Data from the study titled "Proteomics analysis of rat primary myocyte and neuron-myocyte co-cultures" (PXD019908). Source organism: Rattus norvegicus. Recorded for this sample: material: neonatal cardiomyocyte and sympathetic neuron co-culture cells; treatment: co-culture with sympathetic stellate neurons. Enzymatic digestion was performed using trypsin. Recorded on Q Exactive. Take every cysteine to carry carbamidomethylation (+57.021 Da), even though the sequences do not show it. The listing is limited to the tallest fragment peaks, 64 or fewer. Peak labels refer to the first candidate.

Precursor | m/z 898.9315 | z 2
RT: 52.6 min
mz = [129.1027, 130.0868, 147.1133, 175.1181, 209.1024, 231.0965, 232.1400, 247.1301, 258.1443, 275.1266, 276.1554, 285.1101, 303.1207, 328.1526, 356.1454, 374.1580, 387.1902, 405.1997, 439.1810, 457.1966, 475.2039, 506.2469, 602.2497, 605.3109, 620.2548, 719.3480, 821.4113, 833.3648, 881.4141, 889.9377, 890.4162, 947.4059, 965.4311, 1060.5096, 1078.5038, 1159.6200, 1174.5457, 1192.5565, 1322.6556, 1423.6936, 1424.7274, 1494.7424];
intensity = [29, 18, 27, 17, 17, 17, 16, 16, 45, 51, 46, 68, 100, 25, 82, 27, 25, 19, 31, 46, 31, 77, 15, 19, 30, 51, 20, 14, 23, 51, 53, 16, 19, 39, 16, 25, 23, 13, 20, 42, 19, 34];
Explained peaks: 129.1027 (y1-H2O) | 130.0868 (y1-NH3) | 147.1133 (y1) | 209.1024 (HA internal) | 231.0965 (TE internal) | 258.1443 (y2-H2O) | 275.1266 (a2) | 276.1554 (y2) | 285.1101 (b2-H2O) | 303.1207 (b2) | 356.1454 (b3-H2O) | 374.1580 (b3) | 387.1902 (y3-H2O) | 405.1997 (y3) | 457.1966 (b4-H2O) | 475.2039 (b4) | 506.2469 (y4) | 605.3109 (y5) | 620.2548 (b5-H2O) | 719.3480 (y6) | 833.3648 (b7-H2O) | 889.9377 (precursor-H2O²⁺) | 890.4162 (precursor-NH3²⁺) | 947.4059 (b8-H2O) | 965.4311 (b8) | 1060.5096 (y9) | 1078.5038 (b9) | 1174.5457 (b10-H2O) | 1192.5565 (b10) | 1322.6556 (y11) | 1423.6936 (y12) | 1494.7424 (y13)
Putative IDs:
- [Formyl]-HHATYVNNLNVTEEK (0.85)
- something else (0.15)
Modified residues: formylation on the N-terminus
Precursor mass error: -0.3 ppm
Explained intensity: 85%
Bonds covered: 11 of 14
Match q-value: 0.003
Observed mass: 1795.848 Da
Residues the ladder does not order: H1-H2, Y5-V6